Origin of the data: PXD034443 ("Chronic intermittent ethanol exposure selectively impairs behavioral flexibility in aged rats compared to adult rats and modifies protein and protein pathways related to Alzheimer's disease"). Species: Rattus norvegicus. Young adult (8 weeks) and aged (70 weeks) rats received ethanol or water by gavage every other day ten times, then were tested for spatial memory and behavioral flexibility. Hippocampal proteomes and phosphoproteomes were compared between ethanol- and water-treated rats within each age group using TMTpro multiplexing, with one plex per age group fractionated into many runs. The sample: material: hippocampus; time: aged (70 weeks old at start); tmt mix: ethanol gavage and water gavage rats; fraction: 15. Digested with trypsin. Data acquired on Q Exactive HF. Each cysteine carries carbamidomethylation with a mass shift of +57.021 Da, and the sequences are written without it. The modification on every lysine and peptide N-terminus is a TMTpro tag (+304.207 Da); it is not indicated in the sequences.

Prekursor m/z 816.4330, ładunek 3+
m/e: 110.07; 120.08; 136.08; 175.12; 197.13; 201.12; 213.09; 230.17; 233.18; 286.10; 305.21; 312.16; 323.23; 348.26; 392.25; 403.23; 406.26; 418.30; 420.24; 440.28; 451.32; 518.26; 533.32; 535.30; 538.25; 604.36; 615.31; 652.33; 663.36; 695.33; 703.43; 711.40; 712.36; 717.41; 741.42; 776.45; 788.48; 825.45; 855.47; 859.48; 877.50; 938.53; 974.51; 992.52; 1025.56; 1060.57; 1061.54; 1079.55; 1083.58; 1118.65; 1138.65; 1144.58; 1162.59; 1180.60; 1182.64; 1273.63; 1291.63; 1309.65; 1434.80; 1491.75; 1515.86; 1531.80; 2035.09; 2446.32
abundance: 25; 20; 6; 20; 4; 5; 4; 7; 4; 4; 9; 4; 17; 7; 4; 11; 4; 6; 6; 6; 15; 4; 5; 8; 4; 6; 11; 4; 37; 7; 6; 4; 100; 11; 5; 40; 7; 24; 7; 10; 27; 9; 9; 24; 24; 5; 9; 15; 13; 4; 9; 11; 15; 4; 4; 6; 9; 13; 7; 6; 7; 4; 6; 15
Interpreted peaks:
175.12  y1
201.12  int. IS
213.09  int. PD
305.21  whole tag
403.23  y3
406.26  b1
518.26  y4
535.30  b2
538.25  int. PPDID
615.31  y5
663.36  b3
695.33  y6-17
712.36  y6
776.45  b4
825.45  y7
859.48  b5-18
877.50  b5
938.53  y8
974.51  b6-18
992.52  b6
1025.56  y9
1061.54  b7-18
1079.55  b7
1138.65  y10
1162.59  b8-18
1180.60  b8
1291.63  b9-18
1309.65  b9
1491.75  b11-18
Candidate peptides:
* TEQLTDSTEISLLPPDIDR: firm
Modified residues: only the fixed ones
Molecular formula: C99[13C]7H176N24[15N]2O39
Calculated mass: 2446.2764 Da
Precursor mass error: +0.3 ppm
Share of listed intensity explained: 63%
Bonds covered: 17 of 18
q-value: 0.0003
Neutral mass: 2446.277 Da